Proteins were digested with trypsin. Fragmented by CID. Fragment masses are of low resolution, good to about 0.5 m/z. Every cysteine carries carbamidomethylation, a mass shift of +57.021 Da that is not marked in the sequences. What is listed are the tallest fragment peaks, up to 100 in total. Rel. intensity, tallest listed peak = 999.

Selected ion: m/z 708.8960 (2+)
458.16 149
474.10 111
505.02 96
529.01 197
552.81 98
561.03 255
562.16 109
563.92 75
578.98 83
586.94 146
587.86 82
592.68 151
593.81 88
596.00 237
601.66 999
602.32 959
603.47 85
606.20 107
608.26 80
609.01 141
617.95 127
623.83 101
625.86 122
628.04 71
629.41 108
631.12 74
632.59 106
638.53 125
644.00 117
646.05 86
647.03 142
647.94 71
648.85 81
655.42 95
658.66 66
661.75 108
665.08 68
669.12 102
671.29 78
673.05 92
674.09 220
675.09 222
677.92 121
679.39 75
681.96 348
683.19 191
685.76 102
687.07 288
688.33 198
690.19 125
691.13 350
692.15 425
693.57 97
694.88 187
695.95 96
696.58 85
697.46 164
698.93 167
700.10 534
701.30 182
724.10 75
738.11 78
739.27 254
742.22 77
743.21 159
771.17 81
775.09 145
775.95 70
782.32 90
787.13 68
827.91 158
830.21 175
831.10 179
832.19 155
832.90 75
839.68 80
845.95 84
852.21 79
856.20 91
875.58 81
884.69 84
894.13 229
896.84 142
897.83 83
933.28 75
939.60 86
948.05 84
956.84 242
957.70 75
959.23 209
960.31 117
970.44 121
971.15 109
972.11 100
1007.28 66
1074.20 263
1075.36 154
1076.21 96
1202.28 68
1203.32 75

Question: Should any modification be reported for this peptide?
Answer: No.

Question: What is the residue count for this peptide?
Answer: Number of residues: 12.

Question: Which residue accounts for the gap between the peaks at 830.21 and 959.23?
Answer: It works out to 129.02, which fits glutamate (E) (residue mass 129.04).

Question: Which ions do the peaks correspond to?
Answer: 458.16 b4 | 474.10 y3 | 561.03 y4 | 562.16 y4+i | 601.66 y10^2 | 644.00 b6 | 674.09 y5 | 700.10 parent-18^2 | 743.21 b7 | 830.21 y7 | 856.20 b8 | 959.23 y8 | 960.31 y8+i | 1202.28 y10

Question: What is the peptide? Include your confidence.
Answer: TIKDEGVLSLWR
Reliability: high, 99%

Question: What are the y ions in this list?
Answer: y3, y4, y5, y7, y8 and y10.